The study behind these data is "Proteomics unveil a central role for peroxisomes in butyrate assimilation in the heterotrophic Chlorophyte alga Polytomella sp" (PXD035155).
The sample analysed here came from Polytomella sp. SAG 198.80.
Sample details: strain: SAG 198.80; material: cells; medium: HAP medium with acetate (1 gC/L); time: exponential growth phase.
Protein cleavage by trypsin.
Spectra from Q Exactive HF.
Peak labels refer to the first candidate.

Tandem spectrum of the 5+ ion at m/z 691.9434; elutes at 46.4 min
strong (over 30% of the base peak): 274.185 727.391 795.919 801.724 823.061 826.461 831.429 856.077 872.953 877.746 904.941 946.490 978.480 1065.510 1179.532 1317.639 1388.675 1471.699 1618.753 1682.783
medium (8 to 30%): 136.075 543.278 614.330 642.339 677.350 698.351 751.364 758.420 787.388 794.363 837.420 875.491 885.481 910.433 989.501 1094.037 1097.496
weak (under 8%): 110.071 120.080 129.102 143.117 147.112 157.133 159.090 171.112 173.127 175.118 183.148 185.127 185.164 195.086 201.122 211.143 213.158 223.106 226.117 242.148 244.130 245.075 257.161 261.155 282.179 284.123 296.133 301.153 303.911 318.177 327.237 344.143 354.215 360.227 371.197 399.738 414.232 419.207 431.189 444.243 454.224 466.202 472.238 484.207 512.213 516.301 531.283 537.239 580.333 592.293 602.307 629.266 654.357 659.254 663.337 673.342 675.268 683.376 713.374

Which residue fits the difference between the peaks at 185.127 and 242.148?
The observed gap, 57.021, agrees with the residue mass of glycine (G), 57.021.

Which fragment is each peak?
110.071 = immonium H; 120.080 = immonium F; 136.075 = immonium Y; 157.133 = a2; 159.090 = immonium W; 175.118 = y1; 185.127 = b2; 242.148 = b3; 257.161 = y2-NH3; 274.185 = y2; 296.133 = int(GTH); 344.143 = int(DEV); 371.197 = y3-H2O; 414.232 = int(GIKD); 472.238 = int(KDEV); 516.301 = y8++; 654.357 = y10++; 698.351 = y16+++; 727.391 = b7; 795.919 = y12++; 823.061 = y20+++; 826.461 = b8; 831.429 = y13++; 875.491 = y7; 910.433 = y22+++; 946.490 = y15-CH4SO++; 978.480 = y15++

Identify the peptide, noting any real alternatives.
LAGIKDEVYSEGTHFM[Oxidation]APWFERPIIYDVR (99%)

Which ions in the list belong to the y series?
y1, y2, y7, y8, y10, y12, y13, y15, y16, y20 and y22.

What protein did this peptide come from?
Prohibitin (PPAR00522_LOCUS22143, A0A7S0VRM3, Polytomella parva), residues 64 to 92 (shared; other genes: 1).